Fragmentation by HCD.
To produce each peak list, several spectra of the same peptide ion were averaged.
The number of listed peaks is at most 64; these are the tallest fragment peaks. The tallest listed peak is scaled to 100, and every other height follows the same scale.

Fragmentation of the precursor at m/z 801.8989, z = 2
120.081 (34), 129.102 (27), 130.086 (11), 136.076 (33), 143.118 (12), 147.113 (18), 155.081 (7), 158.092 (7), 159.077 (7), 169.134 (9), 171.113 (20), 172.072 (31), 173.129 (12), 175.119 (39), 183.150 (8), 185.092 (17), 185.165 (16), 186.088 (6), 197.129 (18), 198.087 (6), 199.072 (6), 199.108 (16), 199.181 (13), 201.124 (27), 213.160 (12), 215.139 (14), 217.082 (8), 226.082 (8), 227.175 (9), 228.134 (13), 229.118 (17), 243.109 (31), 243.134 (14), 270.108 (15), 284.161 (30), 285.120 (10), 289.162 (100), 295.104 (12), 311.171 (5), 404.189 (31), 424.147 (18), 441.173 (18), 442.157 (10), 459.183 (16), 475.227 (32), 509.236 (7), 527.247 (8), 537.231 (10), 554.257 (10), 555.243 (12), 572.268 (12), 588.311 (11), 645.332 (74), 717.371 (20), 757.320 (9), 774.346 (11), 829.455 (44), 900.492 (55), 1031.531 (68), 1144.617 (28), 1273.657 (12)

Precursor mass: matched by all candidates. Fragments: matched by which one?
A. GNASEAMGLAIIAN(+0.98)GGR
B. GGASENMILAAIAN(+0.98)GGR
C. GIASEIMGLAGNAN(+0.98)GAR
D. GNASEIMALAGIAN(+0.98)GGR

(D)

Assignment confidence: secure
Ions assigned:
ion	m/z
int GI-CO	143.118
y1-NH3	158.092
int AS	159.077
int GI	171.113
b2	172.072
y1	175.119
int NA	186.088
int SE-H2O	199.072
int EI-CO	215.139
int SE	217.082
b3-NH3	226.082
b3	243.109
int EI	243.134
y3	289.162
y4	404.189
b5-H2O	441.173
b5-NH3	442.157
b5	459.183
y5	475.227
b6-H2O	554.257
b6-NH3	555.243
b6	572.268
y6	588.311
y7	645.332
b8-NH3	757.320
b8	774.346
y9	829.455
y10	900.492
y11	1031.531
y12	1144.617
y13	1273.657